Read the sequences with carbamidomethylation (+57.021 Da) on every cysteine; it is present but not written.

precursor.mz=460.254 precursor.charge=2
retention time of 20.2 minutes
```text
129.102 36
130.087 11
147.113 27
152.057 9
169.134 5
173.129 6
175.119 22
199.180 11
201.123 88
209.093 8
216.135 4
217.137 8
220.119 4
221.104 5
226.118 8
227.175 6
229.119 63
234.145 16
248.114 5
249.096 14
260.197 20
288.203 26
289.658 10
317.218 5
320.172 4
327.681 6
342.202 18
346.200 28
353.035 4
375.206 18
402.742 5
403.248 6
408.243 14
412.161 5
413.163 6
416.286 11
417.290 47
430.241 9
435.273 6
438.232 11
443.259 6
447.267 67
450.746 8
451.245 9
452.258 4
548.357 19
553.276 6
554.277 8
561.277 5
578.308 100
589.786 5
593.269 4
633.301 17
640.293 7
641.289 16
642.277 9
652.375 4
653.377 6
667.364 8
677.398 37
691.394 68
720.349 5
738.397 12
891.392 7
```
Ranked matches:
#1 DLLMGSKR (prob. 0.98)
PTMs: none
Chemical formula: C38H70N12O12S
Theoretical neutral mass: 918.4957 Da
Intensity explained: 48%
Cleavages seen: 5 of 7
Taxon: Mus musculus
Observed mass: 918.493 Da
Stretches of unproven order: G5-K7
Peak labels:
175.12,y1+
199.18,LL-CO internal
201.12,a2+
216.14,SK internal
227.18,LL internal
229.12,b2+
289.66,y5++
342.20,b3+
346.20,y6++
402.74,y7++
430.24,y4-NH3+
447.27,y4+
561.28,y5-NH3+
578.31,y5+
691.39,y6+

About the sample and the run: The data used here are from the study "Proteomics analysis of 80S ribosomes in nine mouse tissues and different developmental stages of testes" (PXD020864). Sampled organism(s): Mus musculus. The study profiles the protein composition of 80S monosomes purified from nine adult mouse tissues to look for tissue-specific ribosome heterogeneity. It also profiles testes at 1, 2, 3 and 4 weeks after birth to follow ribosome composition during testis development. 80S monosomes isolated; proteins extracted in urea buffer, trypsin digested, desalted on tC18 Sep-Pak; nanoLC (Easy-nLC 1200, PepMap C18 trap and 25 cm analytical column) coupled to Orbitrap Fusion Lumos. Conditions of this sample: material: kidney; time: adult; extract: 80S ribosome (monosome) proteins. Proteins were cut into peptides with trypsin. Fragmentation was carried out by HCD, with Orbitrap Fusion Lumos as the instrument.